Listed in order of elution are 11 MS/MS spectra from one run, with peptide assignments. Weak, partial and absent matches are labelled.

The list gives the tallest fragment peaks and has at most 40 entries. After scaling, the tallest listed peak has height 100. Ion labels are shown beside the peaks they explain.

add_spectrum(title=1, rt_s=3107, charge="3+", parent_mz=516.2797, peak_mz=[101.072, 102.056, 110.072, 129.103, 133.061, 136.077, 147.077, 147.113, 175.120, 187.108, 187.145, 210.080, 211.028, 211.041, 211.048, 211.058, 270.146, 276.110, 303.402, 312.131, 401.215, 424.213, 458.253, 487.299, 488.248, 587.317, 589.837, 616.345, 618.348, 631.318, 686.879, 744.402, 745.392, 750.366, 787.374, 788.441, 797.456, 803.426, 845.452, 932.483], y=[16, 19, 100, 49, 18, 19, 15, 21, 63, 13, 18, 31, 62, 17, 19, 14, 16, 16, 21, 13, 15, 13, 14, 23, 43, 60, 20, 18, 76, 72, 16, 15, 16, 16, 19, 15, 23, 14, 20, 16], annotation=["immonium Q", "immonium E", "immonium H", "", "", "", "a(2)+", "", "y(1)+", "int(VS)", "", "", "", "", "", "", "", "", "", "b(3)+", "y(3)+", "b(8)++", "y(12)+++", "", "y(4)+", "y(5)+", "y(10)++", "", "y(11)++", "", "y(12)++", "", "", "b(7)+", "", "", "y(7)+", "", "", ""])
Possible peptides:
  SSHGPRQPLVSPER, very high, 99%

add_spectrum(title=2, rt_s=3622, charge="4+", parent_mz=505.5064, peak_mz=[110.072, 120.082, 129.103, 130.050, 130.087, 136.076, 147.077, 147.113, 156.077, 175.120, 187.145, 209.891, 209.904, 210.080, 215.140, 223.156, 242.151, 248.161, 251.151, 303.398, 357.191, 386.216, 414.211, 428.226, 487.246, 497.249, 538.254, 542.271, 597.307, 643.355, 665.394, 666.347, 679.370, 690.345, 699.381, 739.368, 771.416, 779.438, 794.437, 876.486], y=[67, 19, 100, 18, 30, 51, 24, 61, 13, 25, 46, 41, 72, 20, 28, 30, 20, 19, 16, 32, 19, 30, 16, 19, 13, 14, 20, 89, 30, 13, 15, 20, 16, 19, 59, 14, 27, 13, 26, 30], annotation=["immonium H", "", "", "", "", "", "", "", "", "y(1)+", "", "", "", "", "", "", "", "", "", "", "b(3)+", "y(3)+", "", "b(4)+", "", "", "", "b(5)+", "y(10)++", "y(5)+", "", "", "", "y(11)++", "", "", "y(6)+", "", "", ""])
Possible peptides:
  RAEANPWADHVQEKPNR picked at isotope +1, very high, 99%

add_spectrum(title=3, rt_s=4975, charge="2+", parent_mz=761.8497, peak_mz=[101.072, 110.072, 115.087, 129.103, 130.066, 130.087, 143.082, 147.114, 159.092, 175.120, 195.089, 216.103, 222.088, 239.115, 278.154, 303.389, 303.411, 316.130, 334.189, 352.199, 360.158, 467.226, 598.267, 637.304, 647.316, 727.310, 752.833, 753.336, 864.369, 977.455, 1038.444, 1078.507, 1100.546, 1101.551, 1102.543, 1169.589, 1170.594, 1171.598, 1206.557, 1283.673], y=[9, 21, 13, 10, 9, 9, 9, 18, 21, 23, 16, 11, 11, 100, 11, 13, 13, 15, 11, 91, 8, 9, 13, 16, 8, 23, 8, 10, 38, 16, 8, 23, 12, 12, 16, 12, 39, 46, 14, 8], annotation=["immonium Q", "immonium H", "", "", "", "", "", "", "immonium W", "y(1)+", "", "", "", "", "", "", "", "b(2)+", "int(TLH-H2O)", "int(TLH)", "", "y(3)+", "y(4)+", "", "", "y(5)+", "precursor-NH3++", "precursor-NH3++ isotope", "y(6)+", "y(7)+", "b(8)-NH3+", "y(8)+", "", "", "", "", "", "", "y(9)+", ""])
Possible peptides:
  WEQTLHEMYER picked at isotope +1, very high, 99%

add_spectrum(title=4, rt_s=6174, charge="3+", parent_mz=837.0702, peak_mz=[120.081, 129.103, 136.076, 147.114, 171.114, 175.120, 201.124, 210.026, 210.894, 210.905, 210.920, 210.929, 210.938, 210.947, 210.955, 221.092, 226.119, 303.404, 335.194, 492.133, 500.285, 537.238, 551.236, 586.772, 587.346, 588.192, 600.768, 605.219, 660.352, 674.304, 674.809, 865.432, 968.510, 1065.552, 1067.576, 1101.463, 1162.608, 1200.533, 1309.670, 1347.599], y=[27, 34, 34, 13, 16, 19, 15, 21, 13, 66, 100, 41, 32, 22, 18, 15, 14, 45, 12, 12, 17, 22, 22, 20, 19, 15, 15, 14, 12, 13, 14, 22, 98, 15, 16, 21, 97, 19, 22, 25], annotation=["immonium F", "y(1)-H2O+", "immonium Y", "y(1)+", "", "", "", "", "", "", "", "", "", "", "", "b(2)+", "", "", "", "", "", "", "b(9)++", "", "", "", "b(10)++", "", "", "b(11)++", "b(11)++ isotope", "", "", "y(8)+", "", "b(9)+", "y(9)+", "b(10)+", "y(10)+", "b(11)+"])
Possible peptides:
  YGEDIDRDHVFPS[+27.9949]LYDFHKK, very low, 20%
  YGEDIDRDHVFPSLYDFHK[+27.9949]K, very low, 20%

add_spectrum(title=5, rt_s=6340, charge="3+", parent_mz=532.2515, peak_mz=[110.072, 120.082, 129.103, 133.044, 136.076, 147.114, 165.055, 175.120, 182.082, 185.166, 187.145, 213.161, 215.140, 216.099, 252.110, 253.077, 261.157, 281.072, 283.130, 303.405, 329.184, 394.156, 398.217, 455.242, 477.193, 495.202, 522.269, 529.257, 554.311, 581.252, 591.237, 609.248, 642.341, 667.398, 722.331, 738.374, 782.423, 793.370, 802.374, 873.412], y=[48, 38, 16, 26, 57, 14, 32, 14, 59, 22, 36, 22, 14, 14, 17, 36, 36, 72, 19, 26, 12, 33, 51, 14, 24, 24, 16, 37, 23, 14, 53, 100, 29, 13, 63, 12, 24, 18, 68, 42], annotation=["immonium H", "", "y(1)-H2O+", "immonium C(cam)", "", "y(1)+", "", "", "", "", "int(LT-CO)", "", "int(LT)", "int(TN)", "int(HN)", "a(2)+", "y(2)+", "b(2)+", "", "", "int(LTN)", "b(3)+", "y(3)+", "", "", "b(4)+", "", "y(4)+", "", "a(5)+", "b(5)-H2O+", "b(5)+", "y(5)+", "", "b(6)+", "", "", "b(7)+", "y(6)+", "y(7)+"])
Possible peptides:
  C[+39.9949]HLTNIAC[+57.0215]LMHNK, moderate, 75%

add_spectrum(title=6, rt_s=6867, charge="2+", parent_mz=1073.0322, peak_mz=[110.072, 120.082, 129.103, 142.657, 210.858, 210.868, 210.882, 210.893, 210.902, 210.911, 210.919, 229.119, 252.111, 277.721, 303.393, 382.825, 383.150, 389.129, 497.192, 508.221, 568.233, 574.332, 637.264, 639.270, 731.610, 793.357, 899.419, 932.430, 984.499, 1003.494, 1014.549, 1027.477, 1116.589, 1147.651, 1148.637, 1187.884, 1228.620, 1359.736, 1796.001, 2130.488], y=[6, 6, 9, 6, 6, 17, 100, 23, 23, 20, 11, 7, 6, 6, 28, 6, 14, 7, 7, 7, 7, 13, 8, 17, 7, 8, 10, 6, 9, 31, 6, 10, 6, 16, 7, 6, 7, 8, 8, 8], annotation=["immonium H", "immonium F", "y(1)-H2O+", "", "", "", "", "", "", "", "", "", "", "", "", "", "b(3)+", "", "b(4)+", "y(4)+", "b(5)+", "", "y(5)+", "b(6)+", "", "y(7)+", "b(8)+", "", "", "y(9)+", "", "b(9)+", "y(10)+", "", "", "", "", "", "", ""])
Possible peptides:
  MNHNAAFIQLPIGVESNC[+57.0215]K picked at isotope +2, very high, 99%

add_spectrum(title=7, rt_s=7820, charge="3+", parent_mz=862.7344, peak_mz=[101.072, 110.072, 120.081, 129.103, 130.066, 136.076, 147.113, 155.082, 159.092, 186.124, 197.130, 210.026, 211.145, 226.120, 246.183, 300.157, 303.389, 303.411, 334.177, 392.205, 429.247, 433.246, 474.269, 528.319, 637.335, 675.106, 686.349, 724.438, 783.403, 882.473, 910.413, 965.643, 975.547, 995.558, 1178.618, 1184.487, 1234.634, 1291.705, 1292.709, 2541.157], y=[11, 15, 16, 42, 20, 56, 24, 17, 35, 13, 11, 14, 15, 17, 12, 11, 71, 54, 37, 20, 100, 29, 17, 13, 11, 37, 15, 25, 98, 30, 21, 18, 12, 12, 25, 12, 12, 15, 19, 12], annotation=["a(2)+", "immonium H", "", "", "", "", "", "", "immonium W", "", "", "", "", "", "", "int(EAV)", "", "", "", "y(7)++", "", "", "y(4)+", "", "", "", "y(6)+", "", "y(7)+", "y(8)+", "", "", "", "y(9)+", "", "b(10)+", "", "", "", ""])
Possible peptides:
  AGWETNC[+57.0215]HEVWSMIVPPDEAVR picked at isotope +3, high, 90%

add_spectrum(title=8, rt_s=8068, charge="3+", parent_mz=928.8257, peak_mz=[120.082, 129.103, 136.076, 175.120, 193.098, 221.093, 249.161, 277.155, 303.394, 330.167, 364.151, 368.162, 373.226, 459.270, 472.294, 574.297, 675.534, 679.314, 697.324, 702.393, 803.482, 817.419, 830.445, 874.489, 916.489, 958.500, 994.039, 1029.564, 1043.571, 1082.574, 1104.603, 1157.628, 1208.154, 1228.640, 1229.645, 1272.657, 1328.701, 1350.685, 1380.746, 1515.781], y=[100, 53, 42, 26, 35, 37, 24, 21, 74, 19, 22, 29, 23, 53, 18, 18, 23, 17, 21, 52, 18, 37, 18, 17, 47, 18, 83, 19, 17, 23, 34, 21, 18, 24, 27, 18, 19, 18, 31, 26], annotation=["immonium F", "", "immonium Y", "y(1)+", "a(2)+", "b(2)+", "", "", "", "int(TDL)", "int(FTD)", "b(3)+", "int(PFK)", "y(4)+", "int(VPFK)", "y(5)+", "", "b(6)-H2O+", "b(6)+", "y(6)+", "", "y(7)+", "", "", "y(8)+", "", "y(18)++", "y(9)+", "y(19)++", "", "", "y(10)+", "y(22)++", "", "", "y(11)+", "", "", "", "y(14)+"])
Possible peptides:
  GYFTDLVPFKVSGVDQIVDKDNGIR picked at isotope +2, very high, 99%

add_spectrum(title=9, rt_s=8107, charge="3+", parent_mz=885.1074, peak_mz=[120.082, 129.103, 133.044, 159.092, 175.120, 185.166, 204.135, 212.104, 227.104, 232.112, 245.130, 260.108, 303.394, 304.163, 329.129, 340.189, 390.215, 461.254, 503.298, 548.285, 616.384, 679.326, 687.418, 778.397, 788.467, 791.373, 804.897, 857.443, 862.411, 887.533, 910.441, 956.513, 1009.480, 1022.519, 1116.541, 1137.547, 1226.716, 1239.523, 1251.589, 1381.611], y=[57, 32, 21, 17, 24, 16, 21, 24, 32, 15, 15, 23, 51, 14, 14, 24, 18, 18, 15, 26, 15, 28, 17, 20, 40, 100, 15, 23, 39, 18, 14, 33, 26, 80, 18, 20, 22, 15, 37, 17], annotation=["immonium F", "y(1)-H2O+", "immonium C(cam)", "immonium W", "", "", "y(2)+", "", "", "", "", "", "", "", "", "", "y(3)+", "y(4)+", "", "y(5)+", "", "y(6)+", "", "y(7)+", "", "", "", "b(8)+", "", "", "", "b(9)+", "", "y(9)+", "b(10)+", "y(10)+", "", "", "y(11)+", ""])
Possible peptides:
  SKQGVDEIVC[+57.0215]VSVNDPFVMSAWGK picked at isotope +1, very high, 99%

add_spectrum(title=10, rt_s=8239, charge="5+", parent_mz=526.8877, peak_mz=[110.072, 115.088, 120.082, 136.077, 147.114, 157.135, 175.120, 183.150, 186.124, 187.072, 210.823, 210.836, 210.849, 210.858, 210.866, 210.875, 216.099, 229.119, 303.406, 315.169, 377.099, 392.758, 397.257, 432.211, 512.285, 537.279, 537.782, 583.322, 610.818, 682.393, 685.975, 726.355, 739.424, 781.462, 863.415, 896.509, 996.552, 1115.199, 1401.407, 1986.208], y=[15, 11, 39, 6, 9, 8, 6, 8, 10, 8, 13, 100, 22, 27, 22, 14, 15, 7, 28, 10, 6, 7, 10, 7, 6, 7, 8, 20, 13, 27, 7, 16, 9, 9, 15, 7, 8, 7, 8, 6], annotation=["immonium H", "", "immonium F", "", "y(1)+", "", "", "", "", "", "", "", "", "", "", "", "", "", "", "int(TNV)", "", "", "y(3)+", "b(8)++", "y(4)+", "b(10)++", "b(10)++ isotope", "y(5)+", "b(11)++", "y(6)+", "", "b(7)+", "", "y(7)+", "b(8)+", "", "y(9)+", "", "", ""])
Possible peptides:
  RAATPNDHPLFIDALTNVVADHLK picked at isotope +2, high, 90%

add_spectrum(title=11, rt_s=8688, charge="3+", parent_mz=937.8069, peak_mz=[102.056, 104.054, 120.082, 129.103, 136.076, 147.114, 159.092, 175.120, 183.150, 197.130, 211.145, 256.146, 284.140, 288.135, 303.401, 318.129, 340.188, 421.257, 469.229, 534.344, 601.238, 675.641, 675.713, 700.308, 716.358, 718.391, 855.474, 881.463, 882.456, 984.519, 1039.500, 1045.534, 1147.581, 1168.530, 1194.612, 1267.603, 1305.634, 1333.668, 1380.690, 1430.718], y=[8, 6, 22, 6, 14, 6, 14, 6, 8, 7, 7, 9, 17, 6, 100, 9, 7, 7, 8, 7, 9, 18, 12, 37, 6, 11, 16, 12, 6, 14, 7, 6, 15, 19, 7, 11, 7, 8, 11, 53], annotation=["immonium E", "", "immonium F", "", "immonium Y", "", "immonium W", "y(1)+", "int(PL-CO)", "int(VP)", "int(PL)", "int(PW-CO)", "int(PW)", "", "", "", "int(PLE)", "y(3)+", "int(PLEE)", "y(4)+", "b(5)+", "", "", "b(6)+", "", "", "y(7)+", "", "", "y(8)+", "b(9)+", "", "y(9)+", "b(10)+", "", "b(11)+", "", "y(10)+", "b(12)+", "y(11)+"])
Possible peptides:
  DSHFNVPLEEVLPWYESYALFVR picked at isotope +1, very high, 99%

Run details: Biological source: Drosophila melanogaster. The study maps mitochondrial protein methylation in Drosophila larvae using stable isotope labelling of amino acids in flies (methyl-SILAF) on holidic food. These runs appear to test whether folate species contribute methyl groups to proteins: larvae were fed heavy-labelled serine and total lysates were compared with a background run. The digesting enzyme was trypsin. Spectra were acquired by HCD fragmentation.